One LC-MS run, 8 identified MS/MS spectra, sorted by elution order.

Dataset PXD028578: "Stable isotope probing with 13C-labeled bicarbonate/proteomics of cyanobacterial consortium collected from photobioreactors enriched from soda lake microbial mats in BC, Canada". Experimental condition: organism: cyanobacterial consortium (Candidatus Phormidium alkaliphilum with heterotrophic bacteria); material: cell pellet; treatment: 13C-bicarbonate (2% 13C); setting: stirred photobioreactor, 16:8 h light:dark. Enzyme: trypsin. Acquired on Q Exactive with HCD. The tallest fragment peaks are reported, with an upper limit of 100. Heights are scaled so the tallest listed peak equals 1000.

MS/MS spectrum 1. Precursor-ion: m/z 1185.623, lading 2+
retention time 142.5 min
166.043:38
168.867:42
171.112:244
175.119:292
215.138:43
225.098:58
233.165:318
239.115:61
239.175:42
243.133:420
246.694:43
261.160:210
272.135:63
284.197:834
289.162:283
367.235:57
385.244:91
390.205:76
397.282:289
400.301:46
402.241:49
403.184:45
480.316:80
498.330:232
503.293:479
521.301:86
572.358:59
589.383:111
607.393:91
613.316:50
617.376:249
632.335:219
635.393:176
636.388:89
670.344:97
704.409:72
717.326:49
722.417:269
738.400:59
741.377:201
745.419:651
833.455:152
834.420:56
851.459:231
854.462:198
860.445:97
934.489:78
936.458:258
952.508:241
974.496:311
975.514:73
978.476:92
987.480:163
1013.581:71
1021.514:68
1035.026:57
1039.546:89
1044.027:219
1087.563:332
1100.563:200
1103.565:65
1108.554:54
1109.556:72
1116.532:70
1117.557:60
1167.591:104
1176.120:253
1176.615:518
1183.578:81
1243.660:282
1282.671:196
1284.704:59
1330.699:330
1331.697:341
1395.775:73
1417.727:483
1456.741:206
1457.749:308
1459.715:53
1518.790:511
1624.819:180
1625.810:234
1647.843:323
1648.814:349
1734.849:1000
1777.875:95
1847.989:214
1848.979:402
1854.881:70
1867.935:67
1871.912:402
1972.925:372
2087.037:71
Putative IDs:
#1 AVILTHSETSSGVLNDLETINR at M+1 0.99
Modified residues: none
Formula: C100H169N29O37
Monoisotopic mass: 2368.2234 Da
Assigned peaks:
ion	m/z
b2	171.11
y1	175.12
int(LT)	215.14
int(HS)	225.10
int(TH)	239.12
int(LE)	243.13
y2-NH3	272.14
b3	284.20
y2	289.16
b4	397.28
y3	402.24
b5-H2O	480.32
b5	498.33
y4	503.29
a6	607.39
b6-H2O	617.38
y5	632.34
b6	635.39
b7-H2O	704.41
b7	722.42
y6	745.42
b8-H2O	833.46
b8	851.46
y7	860.45
b9-H2O	934.49
y17++	936.46
b9	952.51
y8	974.50
y18-NH3++	978.48
b10-H2O	1021.51
y19-NH3++	1035.03
b10	1039.55
y9	1087.56
b11-H2O	1108.55
b11-H2O 13C	1109.56
parent-H2O++	1176.12
parent-NH3++	1176.62
b12	1183.58
y11	1243.66
b13	1282.67
y12	1330.70
y12 13C	1331.70
y13	1417.73
y14	1518.79
b16	1624.82
b16 13C	1625.81
y15	1647.84
y16	1734.85
y17-NH3	1854.88
y17	1871.91
y18	1972.93

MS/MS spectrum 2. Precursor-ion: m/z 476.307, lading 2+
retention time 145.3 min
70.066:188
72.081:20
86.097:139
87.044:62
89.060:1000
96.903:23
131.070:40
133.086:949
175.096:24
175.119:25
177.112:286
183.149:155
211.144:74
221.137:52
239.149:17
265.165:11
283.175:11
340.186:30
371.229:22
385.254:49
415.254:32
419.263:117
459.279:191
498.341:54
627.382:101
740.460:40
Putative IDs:
#1 IPLEIPLR at M+1 0.99
Modified residues: none
Formula: C45H79N11O11
Monoisotopic mass: 949.5961 Da
Assigned peaks:
ion	m/z
imm P	70.07
imm L/I	86.10
y1	175.12
a2	183.15
b2	211.14
int(PLE)	340.19
y3	385.25
y7++	419.26
y4	498.34
y5	627.38
y6	740.46

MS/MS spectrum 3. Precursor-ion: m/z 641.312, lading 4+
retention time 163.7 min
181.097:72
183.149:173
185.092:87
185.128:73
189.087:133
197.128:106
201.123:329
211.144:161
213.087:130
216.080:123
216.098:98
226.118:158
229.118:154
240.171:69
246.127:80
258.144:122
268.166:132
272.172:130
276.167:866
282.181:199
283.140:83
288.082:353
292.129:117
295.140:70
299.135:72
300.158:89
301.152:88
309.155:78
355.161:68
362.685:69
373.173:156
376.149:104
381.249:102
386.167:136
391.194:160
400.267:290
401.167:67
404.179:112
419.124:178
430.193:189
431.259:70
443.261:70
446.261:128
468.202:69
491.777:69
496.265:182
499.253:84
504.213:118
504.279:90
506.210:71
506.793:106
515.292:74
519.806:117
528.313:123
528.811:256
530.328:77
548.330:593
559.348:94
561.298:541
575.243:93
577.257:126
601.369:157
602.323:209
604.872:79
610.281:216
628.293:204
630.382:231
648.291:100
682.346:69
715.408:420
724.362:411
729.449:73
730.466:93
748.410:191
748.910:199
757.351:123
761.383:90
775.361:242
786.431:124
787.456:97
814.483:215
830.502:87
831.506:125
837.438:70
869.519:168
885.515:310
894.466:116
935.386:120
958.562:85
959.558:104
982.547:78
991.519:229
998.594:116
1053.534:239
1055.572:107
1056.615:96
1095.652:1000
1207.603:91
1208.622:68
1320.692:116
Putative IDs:
#1 DGKEPTFC[Carbamidomethyl]MGDDIPLAVLSDKPR at M+1 0.99
Modified residues: carbamidomethylation on C8
Formula: C110H177N29O37S2
Monoisotopic mass: 2560.2302 Da
Assigned peaks:
ion	m/z
y2	272.17
int(PLA)	282.18
b3-H2O	283.14
int(GDD)	288.08
b3	301.15
int(PLAV)	381.25
y3	400.27
int(GDDI)	401.17
int(MGDD)	419.12
b4	430.19
y8++	443.26
b8++	468.20
int(PTFC[Carbamidomethyl])	506.21
y4	515.29
y10++	548.33
y5	602.32
y11++	604.87
b6-H2O	610.28
b6	628.29
y6	715.41
y14++	748.41
y14++ 13C	748.91
b7-H2O	757.35
b7	775.36
y7	814.48
y8	885.52
b8	935.39
y9	998.59
y10	1095.65

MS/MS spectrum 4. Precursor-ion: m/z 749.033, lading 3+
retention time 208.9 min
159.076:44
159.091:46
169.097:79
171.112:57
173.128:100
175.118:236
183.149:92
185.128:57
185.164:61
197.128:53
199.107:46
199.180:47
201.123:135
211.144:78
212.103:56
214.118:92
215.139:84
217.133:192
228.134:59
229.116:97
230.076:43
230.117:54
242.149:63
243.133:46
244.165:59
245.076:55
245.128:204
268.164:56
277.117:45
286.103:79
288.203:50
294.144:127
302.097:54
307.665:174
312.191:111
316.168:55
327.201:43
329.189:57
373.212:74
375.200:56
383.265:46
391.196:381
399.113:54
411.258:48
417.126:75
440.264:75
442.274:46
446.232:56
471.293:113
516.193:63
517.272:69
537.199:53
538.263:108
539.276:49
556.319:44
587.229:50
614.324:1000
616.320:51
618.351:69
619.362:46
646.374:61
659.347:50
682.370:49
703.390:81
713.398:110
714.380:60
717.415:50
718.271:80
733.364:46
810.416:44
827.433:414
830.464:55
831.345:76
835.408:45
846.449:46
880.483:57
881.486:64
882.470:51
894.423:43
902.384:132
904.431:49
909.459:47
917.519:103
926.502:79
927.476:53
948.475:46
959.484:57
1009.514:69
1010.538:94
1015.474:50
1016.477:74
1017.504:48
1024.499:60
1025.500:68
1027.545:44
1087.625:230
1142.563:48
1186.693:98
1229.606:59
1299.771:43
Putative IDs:
#1 N[Deamidated]GEDVAMLAISDTVNVPAAAER at M+1 0.90
Modified residues: deamidation on N1
Formula: C93H154N26O36S
Monoisotopic mass: 2243.0740 Da
Assigned peaks:
ion	m/z
y1	175.12
int(AAA)	214.12
int(VPA)	268.16
b3	302.10
y6++	307.67
int(AML)	316.17
y3	375.20
b4-H2O	399.11
b4	417.13
y4	446.23
b5	516.19
y5	517.27
b6	587.23
y6	614.32
y7	713.40
b7	718.27
y8-NH3	810.42
y8	827.43
b8	831.35
b9	902.38
y9	926.50
b10	1015.47
b10 13C	1016.48
y10	1027.55
y11	1142.56
y12	1229.61

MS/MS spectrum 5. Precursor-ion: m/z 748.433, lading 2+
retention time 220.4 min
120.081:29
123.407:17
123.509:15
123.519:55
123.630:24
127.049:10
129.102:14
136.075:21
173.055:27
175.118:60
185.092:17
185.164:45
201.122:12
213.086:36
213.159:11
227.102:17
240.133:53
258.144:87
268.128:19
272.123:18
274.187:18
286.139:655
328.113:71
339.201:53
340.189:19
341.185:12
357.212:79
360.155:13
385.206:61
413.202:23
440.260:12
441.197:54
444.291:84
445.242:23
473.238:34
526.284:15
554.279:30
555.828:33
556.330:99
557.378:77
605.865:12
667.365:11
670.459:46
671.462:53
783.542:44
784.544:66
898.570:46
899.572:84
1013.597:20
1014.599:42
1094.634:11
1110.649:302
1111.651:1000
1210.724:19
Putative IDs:
#1 GDLVPDDLILGLVR at M+1 0.99
Modified residues: none
Formula: C67H115N17O21
Monoisotopic mass: 1493.8453 Da
Assigned peaks:
ion	m/z
b2	173.06
y1	175.12
int(PD-CO)	185.09
int(LV-CO)	185.16
int(PD)	213.09
int(LV)	213.16
a3	258.14
b3-H2O	268.13
y2	274.19
b3	286.14
int(PDD)	328.11
a4	357.21
b4	385.21
int(PDDL)	441.20
y4	444.29
int(PDDLI)	554.28
y10++	555.83
y10++ 13C	556.33
y5	557.38
int(PDDLIL)	667.37
y6	670.46
y6 13C	671.46
y7	783.54
y7 13C	784.54
y8	898.57
y8 13C	899.57
y9	1013.60
y9 13C	1014.60
y10	1110.65
y10 13C	1111.65

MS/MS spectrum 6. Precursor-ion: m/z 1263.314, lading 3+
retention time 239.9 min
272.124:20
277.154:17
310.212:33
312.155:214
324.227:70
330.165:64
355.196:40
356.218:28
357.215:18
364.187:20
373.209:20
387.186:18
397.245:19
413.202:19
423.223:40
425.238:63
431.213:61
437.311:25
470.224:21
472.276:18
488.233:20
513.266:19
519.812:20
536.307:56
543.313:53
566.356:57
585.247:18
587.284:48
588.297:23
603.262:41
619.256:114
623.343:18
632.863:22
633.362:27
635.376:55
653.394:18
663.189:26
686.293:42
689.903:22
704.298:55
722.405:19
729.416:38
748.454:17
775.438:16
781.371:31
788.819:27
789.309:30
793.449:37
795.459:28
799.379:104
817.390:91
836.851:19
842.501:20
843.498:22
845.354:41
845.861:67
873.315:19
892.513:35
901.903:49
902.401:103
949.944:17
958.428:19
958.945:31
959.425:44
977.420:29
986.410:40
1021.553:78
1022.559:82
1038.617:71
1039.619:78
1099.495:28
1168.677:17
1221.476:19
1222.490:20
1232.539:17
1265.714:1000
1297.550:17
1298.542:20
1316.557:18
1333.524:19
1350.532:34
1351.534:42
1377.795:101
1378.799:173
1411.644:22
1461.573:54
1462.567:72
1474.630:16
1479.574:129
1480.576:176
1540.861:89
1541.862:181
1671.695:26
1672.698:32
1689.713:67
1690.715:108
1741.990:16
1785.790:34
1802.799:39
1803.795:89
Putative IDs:
#1 DTLTGDTIC[Carbamidomethyl]DEEEPIILESLYIPEPVISVAVEPK at M+3 0.99
Modified residues: carbamidomethylation on C9
Formula: C168H270N36O60S
Monoisotopic mass: 3783.8904 Da
Assigned peaks:
ion	m/z
int(PVI)	310.21
b3-H2O	312.16
int(PII)	324.23
b3	330.17
y3-H2O	355.20
int(ILE)	356.22
int(SVAV)	357.22
int(SLY)	364.19
y3	373.21
int(LTGD)	387.19
int(PVIS)	397.25
b4-H2O	413.20
int(PEPV)	423.22
b4	431.21
int(PIIL)	437.31
b5-H2O	470.22
y4	472.28
b5	488.23
y10++	519.81
int(PEPVI)	536.31
y5	543.31
int(PIILE)	566.36
b6-H2O	585.25
b6	603.26
int(PEPVIS)	623.34
y12++	632.86
y12++ 13C	633.36
b7-H2O	686.29
y7	729.42
b8-H2O	799.38
b8	817.39
y8	842.50
y8 13C	843.50
b9	977.42
y10	1038.62
y10 13C	1039.62
b12	1350.53
b12 13C	1351.53
y13	1377.80
y13 13C	1378.80
b13-H2O	1461.57
b13-H2O 13C	1462.57
b13	1479.57
b13 13C	1480.58
y14	1540.86
y14 13C	1541.86
b15-H2O	1671.70
b15-H2O 13C	1672.70
b15	1689.71
b15 13C	1690.72
b16	1802.80
b16 13C	1803.80

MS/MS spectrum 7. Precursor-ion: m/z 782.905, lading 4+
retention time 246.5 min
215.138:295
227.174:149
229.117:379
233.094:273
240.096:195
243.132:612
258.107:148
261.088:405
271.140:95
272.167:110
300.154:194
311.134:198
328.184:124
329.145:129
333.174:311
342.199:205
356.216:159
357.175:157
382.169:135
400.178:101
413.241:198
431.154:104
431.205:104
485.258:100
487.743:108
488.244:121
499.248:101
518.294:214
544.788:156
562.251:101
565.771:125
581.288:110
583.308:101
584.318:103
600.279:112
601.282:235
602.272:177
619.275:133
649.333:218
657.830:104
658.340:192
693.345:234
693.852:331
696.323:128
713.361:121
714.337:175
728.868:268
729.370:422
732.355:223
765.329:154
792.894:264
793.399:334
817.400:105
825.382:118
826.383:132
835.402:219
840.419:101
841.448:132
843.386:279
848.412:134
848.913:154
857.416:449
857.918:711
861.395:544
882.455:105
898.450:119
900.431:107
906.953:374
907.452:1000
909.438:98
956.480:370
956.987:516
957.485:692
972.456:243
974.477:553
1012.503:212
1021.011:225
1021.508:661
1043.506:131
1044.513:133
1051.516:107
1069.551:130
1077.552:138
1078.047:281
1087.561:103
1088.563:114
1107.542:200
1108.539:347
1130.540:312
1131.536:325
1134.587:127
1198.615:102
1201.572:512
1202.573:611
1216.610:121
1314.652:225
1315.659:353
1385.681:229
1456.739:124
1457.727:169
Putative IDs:
#1 MESTLGLEIIEVVEQAAIASAHWMGKGEK at M+1 0.99
Modified residues: none
Formula: C137H223N35O44S2
Monoisotopic mass: 3126.5730 Da
Assigned peaks:
ion	m/z
int(TL)	215.14
int(II)	227.17
int(EV)	229.12
a2	233.09
int(EQ-H2O)	240.10
int(LE)	243.13
int(EQ)	258.11
b2	261.09
int(QAA)	271.14
int(GLE)	300.15
int(EQA-H2O)	311.13
int(EVV)	328.18
int(EQA)	329.15
y3	333.17
int(IEV)	342.20
int(LEI)	356.22
int(VEQ)	357.18
int(EQAA)	400.18
b4-H2O	431.15
int(EIIE)	485.26
y5	518.29
b5	562.25
y10++	565.77
y11++	601.28
b6	619.28
y6	649.33
y12++	657.83
y13++	693.35
y13++ 13C	693.85
b7-H2O	714.34
y14++	728.87
y14++ 13C	729.37
b7	732.36
y15++	792.89
y15++ 13C	793.40
y7-H2O	817.40
y7	835.40
b8-H2O	843.39
y16-H2O++	848.41
y16-NH3++	848.91
y16++	857.42
y16++ 13C	857.92
b8	861.40
y17-NH3++	898.45
y17++	906.95
y17++ 13C	907.45
y18++	956.48
y18++ 13C	956.99
y18++ 13C2	957.49
y8	972.46
b9	974.48
y19-NH3++	1012.50
y19++	1021.01
y19++ 13C	1021.51
y9	1043.51
y9 13C	1044.51
b10-H2O	1069.55
y20++	1077.55
y20++ 13C	1078.05
b10	1087.56
b10 13C	1088.56
y10	1130.54
y10 13C	1131.54
y22++	1198.62
y11	1201.57
y11 13C	1202.57
b11	1216.61
y12	1314.65
b12	1315.66
y13	1385.68
y14	1456.74

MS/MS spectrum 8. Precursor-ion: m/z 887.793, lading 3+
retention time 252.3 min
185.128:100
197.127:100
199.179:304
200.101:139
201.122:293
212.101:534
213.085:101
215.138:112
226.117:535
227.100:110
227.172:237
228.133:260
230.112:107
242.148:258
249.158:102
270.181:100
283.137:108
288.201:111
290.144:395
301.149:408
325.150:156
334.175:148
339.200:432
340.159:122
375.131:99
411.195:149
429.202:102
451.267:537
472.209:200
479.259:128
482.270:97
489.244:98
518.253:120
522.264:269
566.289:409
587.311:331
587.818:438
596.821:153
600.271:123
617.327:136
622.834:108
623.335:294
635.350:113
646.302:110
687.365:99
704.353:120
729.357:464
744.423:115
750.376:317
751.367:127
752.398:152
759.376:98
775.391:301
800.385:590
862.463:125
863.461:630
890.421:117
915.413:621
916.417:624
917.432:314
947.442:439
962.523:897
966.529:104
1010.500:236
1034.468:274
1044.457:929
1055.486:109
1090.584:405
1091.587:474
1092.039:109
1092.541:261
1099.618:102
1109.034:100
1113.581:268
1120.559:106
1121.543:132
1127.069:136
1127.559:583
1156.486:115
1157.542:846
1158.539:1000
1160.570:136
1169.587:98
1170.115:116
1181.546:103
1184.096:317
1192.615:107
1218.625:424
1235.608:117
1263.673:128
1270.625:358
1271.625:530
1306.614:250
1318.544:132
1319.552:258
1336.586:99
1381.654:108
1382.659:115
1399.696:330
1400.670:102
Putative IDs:
#1 N[Deamidated]GVHIIDLVQTAQLLEDAYDYLR at M+1 0.90
Modified residues: deamidation on N1
Formula: C119H186N30O39
Monoisotopic mass: 2659.3493 Da
Assigned peaks:
ion	m/z
int(QTA-H2O)	283.14
y2	288.20
int(QTA)	301.15
y3	451.27
int(HIID)	479.26
b5	522.26
y4	566.29
b11-H2O++	587.31
b6-H2O	617.33
b12-H2O++	622.83
b12-NH3++	623.34
b6	635.35
b13-NH3++	687.37
y5	729.36
b7	750.38
b14++	752.40
y6	800.39
b8	863.46
y7	915.41
y7 13C	916.42
b9	962.52
y8	1044.46
b10	1090.58
b10 13C	1091.59
y9	1157.54
y9 13C	1158.54
y10	1270.63
y10 13C	1271.63
y11-NH3	1381.65
y11-NH3 13C	1382.66